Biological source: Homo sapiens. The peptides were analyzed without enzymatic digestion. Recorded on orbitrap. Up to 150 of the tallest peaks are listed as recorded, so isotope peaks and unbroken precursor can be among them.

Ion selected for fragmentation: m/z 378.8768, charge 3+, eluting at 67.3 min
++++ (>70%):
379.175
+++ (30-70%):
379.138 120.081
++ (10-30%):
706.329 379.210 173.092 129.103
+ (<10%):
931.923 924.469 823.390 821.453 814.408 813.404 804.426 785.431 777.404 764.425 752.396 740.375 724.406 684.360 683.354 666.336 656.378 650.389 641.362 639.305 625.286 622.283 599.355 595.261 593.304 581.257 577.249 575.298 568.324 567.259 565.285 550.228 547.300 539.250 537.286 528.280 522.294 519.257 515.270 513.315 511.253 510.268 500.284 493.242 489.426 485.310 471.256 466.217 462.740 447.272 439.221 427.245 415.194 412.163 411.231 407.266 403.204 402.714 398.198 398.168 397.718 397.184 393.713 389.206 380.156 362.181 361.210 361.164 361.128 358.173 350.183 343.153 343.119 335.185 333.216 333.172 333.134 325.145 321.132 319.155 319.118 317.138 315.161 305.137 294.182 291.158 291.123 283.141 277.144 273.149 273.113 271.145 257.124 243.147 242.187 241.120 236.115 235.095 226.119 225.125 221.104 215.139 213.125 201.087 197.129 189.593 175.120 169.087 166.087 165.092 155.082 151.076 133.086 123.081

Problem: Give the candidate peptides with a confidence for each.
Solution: {"AEIGNKDIKF": "very strong"}

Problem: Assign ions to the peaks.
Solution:
120.081  imm F
166.087  y1
173.092  a2
201.087  b2
294.182  y2
358.173  int(NKD)
402.714  y7-NH3++
407.266  y3
411.231  y7++
415.194  int(GNKD)
471.256  int(NKDI)
485.310  int(KDIK)
522.294  y4
650.389  y5
764.425  y6
804.426  y7-NH3
821.453  y7

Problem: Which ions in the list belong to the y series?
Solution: y1, y2, y3, y4, y5, y6 and y7.

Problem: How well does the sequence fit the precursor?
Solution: The calculated m/z comes out at 378.8766, for an error of +0.4 ppm.